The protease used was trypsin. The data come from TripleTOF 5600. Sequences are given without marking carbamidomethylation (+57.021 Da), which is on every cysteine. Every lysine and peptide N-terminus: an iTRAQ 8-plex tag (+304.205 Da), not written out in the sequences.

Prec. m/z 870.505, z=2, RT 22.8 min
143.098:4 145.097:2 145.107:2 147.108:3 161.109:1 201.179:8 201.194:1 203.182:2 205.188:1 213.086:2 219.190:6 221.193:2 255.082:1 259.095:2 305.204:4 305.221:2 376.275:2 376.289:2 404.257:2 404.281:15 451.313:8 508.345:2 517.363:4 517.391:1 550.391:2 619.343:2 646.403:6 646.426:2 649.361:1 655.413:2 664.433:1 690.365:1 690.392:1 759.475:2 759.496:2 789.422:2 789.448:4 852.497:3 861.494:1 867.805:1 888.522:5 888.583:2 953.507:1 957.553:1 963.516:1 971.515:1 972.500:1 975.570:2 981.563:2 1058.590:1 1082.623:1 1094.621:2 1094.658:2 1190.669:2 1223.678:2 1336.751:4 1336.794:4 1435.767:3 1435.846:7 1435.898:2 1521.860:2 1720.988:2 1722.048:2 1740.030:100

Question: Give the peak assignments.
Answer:
a1+: 376.289
b1+: 404.281
y1+: 451.313
b2+: 517.363
y2+: 550.391
b3+: 646.403
y3+: 664.433
b4+: 759.496
y5+: 852.497
b5+: 888.522
b6-H2O+: 957.553
b6+: 975.570
y6+: 981.563
b7-H2O+: 1058.590
y7+: 1094.621
b8+: 1190.669
y8+: 1223.678
y9+: 1336.751
precursor+: 1740.030

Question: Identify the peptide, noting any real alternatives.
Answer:
- VLELESTNVK, probability 0.99

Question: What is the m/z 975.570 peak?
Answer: It is b6+ at m/z 975.570: the first 6 residues (VLELES), charge 1+.